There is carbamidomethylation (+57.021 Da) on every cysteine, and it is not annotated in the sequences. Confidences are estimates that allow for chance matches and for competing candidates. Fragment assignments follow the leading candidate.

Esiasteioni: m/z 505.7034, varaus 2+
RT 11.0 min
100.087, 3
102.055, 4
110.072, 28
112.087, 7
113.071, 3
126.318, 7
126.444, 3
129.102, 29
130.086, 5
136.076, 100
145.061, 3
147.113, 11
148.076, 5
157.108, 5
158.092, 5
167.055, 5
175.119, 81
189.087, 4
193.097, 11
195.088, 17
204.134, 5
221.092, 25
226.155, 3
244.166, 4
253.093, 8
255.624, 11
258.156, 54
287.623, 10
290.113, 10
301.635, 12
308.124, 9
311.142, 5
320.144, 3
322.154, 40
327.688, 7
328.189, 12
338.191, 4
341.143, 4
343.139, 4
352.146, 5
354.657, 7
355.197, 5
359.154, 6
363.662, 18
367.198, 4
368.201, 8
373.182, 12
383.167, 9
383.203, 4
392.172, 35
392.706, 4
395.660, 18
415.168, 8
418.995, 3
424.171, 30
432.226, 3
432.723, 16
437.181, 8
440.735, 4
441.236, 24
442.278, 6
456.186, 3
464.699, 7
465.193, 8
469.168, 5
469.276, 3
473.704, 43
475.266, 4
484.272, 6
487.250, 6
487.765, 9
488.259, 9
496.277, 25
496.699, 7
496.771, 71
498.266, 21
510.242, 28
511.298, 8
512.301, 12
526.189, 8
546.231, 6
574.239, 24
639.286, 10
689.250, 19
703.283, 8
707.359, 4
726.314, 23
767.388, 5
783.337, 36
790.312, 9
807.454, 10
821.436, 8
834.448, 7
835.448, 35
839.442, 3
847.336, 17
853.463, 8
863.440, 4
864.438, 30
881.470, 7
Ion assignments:
ion	m/z
y1	175.119
y2	322.154
y3	437.181
y4	574.239
y4++	287.623
y5	703.283
y5++	352.146
y6	790.312
y6++	395.660
y7	847.336
y7++	424.171
b2	221.092
b3	308.124
b6	689.250
y1-H2O	157.108
y1-NH3	158.092
y2-CH4SO	258.156
y3-CH4SO	373.182
y4-CH4SO	510.242
y4-CH4SO++	255.624
y5-CH4SO	639.286
y5-CH4SO++	320.144
y5-H2O++	343.139
y6-CH4SO	726.314
y6-CH4SO++	363.662
y7-CH4SO	783.337
y7-CH4SO++	392.172
y7-H2O++	415.168
b3-H2O	290.113
a2	193.097
parent-CH4SO++	473.704
parent-H2O++	496.699
internal-SEHD	469.168
imm E	102.055
imm H	110.072
imm R-NH3	112.087
imm Y	136.076
Candidates, best first:
- YGSEHDM(+15.99)R, probability 99%
Chemical formula: C40H59N13O16S
Error: -0.1 ppm
Another precursor seems to contribute: KPERPPER [z=2] - b2 226.155, b3 355.197, y4 498.266, b4 511.298, b7 834.448

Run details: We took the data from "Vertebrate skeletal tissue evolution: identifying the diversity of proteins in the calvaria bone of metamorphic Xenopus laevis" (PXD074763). Taxonomy: Xenopus laevis. Sample details: material: calvaria bone (frontoparietal); time: stage NF60 (metamorphic tadpole). Digestion enzyme: trypsin. Peptides were fragmented with HCD and the spectra were recorded on Q Exactive HF-X.